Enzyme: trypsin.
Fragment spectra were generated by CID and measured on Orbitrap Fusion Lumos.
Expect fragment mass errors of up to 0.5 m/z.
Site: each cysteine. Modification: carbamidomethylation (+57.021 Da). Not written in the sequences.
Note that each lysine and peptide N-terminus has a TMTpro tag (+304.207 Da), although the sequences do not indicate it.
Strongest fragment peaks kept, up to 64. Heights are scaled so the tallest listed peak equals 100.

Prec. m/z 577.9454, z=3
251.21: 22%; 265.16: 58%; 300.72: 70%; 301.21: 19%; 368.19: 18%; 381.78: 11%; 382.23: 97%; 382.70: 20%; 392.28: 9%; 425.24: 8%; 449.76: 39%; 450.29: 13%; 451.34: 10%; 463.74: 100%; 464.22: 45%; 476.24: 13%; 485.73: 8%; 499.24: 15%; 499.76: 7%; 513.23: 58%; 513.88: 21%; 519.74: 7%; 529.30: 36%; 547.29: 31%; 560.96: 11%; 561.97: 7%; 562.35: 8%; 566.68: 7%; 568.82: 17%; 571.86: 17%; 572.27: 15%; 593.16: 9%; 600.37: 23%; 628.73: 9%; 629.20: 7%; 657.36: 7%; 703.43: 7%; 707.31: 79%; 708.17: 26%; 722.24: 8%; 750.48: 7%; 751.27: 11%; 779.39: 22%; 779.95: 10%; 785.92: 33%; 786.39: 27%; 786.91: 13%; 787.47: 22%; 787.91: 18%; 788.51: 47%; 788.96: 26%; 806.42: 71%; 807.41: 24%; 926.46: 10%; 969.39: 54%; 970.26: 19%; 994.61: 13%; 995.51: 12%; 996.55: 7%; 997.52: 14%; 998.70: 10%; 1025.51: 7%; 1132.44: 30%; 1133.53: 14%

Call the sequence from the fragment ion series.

The 3+ precursor ion, m/z 577.9454, has neutral mass 1730.814 Da.

From the C-terminus, the y series, with water plus one proton (19.018) as its origin:
y? 476.24: +457.22 = a gap, left open
y? 547.29: +71.05 = A
y? 707.31: +160.02 = C(+57.02)
y? 806.42: +99.11 = V
y? 969.39: +162.97 = Y
y? 1132.44: +163.05 = Y
Taking the last y ion from MH+ leaves 599.38 = a gap, left open

b ions read from the N-terminal end; the starting point is a proton (1.007):
b1 392.28: +391.27 = S with the terminal +304.21
b2 529.30: +137.02 = H
b3 600.37: +71.07 = A
b5 926.46: +326.09 = possibly Y + Y
b6 1025.51: +99.05 = V

These steps get as far as SHAYYVCA[gap 457.22], leaving the gaps open.

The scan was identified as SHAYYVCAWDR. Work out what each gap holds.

The gap of 457.22 is WDR, calculated 457.207.
Its calculated mass is 1730.816 Da, and the precursor gives 1730.814.

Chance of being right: 99%
Fragment annotation: y3 476.24, y4 547.29, y5 707.31, y6 806.42, y7 969.39, y8 1132.44, y8^2 566.68, b1 392.28, b2 529.30, b2^2 265.16, b3 600.37, b3^2 300.72, b4^2 382.23, b5 926.46, b5^2 463.74, b6 1025.51, b6^2 513.23, b8^2 628.73, b10^2 779.39, y5 M+1 708.17, y6 M+1 807.41, y7 M+1 970.26, y8 M+1 1133.53